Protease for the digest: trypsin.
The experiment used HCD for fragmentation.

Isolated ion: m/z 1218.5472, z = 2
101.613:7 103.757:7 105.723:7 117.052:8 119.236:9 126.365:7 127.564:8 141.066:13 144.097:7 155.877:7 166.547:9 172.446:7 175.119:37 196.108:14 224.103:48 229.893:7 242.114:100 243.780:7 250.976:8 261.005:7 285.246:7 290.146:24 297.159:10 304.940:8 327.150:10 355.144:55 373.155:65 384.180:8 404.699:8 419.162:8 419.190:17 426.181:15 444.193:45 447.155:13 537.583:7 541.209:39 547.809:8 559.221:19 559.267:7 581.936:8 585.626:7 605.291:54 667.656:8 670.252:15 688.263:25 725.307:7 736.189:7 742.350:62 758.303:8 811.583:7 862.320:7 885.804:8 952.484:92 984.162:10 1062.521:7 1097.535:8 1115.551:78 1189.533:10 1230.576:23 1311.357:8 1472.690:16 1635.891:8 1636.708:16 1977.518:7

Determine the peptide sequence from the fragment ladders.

With a charge of 2+, the precursor at m/z 1218.5472 amounts to 2435.080 Da as a neutral molecule.

y ions, from the C-terminus, starting at water plus a proton (19.018):
y1 175.119: +156.101 = R
y2 290.146: +115.027 = D
y3 419.190: +129.044 = E
y5 605.291: +186.101 = a gap that could be S + V
y6 742.350: +137.059 = H
y8 952.484: +210.134 = a gap that could be L/I + P
y9 1115.551: +163.067 = Y
y10 1230.576: +115.025 = D
y12 1472.690: +242.114 = a gap that could be E + L/I, or N + Q
Taking the last y ion from MH+ leaves 963.40 = unidentified residues

Take a proton (1.007) as the start and read the b series from the N-terminus:
b1 141.066: +140.059 = P with the terminal +43.01
b2 242.114: +101.048 = T
b3 373.155: +131.041 = M
b4 444.193: +71.038 = A
b5 559.221: +115.028 = D
b6 688.263: +129.042 = E

Given the precursor mass, the b ion at 688.263 and the y ion at 1472.690 break bonds that are 276.14 apart: a gap that could be L/I + Y

Together the steps give (+43.01)-PTMADE<276.14><242.114>DY<210.134>H<186.101>EDR, with each open stretch written as its mass.

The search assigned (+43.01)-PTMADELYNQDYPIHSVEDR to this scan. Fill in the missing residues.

LY weighs 276.147, for the gap of 276.14.
NQ weighs 242.102, for the gap of 242.114.
PI weighs 210.137, for the gap of 210.134.
SV weighs 186.100, for the gap of 186.101.
Total: 2435.070 Da calculated, 2435.080 Da from the precursor.

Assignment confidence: confident, 99%
Marked peaks:
ion	m/z
b1	141.066
y1	175.119
b2-18	224.103
b2	242.114
y2	290.146
b3-18	355.144
b3	373.155
internal TMAD	419.162
y3	419.190
b4-18	426.181
b4	444.193
internal MADE	447.155
b5-18	541.209
b5	559.221
y5	605.291
b6-18	670.252
b6	688.263
y6	742.350
y8	952.484
y9-18	1097.535
y9	1115.551
y10	1230.576
y12	1472.690